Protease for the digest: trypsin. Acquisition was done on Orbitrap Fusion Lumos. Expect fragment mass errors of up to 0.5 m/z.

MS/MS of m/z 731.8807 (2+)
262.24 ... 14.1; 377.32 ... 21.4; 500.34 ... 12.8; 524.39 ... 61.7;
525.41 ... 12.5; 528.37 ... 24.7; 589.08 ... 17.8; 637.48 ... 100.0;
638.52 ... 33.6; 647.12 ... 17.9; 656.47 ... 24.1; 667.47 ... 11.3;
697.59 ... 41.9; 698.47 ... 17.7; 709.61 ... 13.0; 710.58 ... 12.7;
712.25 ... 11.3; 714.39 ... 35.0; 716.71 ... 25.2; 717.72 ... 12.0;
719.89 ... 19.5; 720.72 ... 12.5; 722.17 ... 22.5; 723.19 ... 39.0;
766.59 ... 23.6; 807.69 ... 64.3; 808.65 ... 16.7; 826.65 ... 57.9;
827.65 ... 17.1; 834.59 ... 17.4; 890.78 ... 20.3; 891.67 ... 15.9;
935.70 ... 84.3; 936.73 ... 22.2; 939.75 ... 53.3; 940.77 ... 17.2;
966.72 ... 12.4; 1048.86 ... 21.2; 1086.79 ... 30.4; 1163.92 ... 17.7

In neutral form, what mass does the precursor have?
1461.747 Da, i.e. (m/z − 1.00728) × 2.

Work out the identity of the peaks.
ion	m/z
y5	637.48
y8	935.70
y7	807.69
y4	524.39
b8	826.65
b9	939.75
prec-H2O 2+	723.19
y5 isotope	638.52
b10	1086.79
b5	528.37
b6	656.47
y8 isotope	936.73
y3	377.32
y9	1048.86
y11 2+	647.12
y10	1163.92
b9 isotope	940.77
b8 isotope	827.65
y2	262.24
b7-H2O	709.61
y4 isotope	525.41

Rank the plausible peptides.
VAEDIQAVLFDSR
Conf.: 99%

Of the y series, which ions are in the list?
y2, y3, y4, y5, y7, y8, y9, y10 and y11.

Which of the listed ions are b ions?
b5, b6, b8, b9 and b10.